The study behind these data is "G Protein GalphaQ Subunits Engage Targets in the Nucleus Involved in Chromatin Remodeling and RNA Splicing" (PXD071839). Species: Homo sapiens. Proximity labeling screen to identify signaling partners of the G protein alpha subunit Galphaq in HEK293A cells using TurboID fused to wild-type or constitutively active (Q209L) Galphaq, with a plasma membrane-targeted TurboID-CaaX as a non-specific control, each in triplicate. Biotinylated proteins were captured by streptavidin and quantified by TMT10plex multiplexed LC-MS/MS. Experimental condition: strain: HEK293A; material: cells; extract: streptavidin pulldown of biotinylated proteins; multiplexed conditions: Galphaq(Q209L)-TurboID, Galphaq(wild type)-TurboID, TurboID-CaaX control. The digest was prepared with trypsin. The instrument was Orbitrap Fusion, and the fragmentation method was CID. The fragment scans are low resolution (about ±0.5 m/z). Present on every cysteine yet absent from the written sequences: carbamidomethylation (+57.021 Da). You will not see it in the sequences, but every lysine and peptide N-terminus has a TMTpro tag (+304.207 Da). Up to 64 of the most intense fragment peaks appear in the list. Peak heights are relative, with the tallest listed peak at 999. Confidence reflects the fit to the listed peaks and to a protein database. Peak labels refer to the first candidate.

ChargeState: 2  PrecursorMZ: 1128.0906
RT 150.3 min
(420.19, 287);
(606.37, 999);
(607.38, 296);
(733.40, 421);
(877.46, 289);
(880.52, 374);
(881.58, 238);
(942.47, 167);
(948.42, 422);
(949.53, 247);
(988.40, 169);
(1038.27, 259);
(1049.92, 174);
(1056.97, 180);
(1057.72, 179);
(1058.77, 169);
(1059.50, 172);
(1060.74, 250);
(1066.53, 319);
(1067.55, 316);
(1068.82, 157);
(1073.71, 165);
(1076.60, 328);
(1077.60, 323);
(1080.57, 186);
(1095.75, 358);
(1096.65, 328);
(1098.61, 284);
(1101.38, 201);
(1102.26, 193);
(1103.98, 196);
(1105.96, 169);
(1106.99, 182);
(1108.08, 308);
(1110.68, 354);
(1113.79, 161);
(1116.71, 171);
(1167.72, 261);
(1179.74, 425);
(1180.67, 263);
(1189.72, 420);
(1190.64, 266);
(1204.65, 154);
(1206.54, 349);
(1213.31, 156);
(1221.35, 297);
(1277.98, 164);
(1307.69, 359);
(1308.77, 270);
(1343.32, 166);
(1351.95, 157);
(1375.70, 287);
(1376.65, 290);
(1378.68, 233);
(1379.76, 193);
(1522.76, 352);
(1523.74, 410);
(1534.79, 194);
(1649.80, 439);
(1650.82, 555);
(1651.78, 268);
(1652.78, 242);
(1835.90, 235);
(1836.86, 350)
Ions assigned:
m/z 606.37: y5
m/z 1650.82: b12 isotope
m/z 1649.80: b12
m/z 1179.74: b7
m/z 948.42: y9
m/z 733.40: b4
m/z 1189.72: y11
m/z 1523.74: y13 isotope
m/z 880.52: b5
m/z 1307.69: b8
m/z 1522.76: y13
m/z 1076.60: y10
m/z 1066.53: b6
m/z 607.38: y5 isotope
m/z 1376.65: y12 isotope
m/z 877.46: y8
m/z 420.19: b1
m/z 1375.70: y12
m/z 1308.77: b8 isotope
m/z 1651.78: y14
m/z 1190.64: y11 isotope
m/z 1180.67: b7 isotope
m/z 949.53: y9 isotope
m/z 1652.78: y14 isotope
m/z 881.58: b5 isotope
m/z 1835.90: y16
m/z 1378.68: b9
m/z 1534.79: b11
m/z 1379.76: b9 isotope
m/z 1059.50: y10-NH3
Interpretation: DALEFWLQAGVDGFQVR
Assignment confidence: almost certain, 99%
Error: -1.8 ppm | Share of listed intensity explained: 57% | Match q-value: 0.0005 | From protein: Amino acid transporter heavy chain SLC3A2 (SLC3A2, P08195) | Residues: 332-348 | Species: Homo sapiens | Precursor neutral mass: 2254.167 Da